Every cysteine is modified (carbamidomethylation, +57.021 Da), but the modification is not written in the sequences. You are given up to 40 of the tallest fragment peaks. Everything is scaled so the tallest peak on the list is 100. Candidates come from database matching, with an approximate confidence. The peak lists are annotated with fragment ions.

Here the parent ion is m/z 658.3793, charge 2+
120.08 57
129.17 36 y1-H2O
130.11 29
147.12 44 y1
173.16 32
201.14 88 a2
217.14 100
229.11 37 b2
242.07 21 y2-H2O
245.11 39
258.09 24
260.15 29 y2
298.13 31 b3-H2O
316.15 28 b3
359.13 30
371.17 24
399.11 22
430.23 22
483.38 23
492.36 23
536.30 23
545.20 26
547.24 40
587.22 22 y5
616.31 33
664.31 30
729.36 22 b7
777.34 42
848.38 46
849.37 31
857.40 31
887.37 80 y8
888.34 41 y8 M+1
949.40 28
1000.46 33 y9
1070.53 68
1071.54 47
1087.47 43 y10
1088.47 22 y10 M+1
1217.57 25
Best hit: DLSLGDQITLLK
Probability correct: 0.99
Calculated mass: 1314.7395 Da; Backbone bonds with an ion: 6 of 11; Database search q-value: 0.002; Protein match: Uncharacterized protein (A0A913X5L4); Position in protein: 277-288; Neutral mass: 1314.744 Da

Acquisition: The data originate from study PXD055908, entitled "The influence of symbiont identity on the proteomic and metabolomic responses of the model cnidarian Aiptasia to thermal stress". Sampled organism(s): Exaiptasia diaphana. Sample details: material: host tissue fraction (symbionts removed). For digestion, trypsin was used. Setup: Orbitrap Fusion Lumos, HCD. Low-resolution MS/MS; allow 0.5 m/z on fragment masses.